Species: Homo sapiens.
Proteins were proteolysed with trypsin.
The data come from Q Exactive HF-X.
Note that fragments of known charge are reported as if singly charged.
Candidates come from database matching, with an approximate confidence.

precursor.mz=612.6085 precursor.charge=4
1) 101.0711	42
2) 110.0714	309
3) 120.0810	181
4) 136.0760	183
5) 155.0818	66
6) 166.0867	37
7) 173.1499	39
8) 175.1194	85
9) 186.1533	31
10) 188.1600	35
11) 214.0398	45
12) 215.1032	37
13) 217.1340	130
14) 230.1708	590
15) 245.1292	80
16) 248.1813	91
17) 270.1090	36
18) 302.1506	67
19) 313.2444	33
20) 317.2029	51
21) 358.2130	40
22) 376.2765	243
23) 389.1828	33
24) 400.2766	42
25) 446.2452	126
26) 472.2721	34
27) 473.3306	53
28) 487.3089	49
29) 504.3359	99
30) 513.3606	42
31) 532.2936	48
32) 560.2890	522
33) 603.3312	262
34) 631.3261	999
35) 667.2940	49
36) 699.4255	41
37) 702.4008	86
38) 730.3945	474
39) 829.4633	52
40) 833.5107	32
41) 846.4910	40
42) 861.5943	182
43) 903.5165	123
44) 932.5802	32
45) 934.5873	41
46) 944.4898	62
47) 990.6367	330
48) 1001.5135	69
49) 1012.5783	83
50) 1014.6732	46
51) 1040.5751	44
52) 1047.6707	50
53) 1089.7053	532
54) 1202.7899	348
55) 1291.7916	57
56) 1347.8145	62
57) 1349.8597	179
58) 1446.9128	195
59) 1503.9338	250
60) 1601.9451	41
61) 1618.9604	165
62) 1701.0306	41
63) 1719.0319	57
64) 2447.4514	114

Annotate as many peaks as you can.
ion	m/z
imm(Q)	101.0711
imm(F)	120.0810
GP internal	155.0818
VD internal	215.1032
PF-CO internal	217.1340
tag ion	230.1708
PF internal	245.1292
DGP internal	270.1090
GPF internal	302.1506
b1+	317.2029
PFL internal	358.2130
y1+	376.2765
b2+	446.2452
y2-NH3+	487.3089
y2+	504.3359
a3+	532.2936
b3+	560.2890
a4+	603.3312
b4+	631.3261
a5+	702.4008
b5+	730.3945
b6+	829.4633
y3+	861.5943
b7+	944.4898
y4+	990.6367
b8+	1001.5135
y5+	1089.7053
y6+	1202.7899
y7+	1349.8597
y8+	1446.9128
y9+	1503.9338
y10-NH3+	1601.9451
y10+	1618.9604

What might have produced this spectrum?
1. [TMT6plex]-SENAVVDGPFLVEK[TMT6plex]QK[TMT6plex] (prob. 99%)

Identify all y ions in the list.
y1, y2, y3, y4, y5, y6, y7, y8, y9 and y10.

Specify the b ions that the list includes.
b1, b2, b3, b4, b5, b6, b7 and b8.

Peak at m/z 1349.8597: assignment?
Assignment for m/z 1349.8597: y7+, i.e. the last 7 residues (FLVEKQK), charge 1+.

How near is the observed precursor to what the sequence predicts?
The theoretical value, m/z 612.6083, yields a relative error of +0.4 ppm.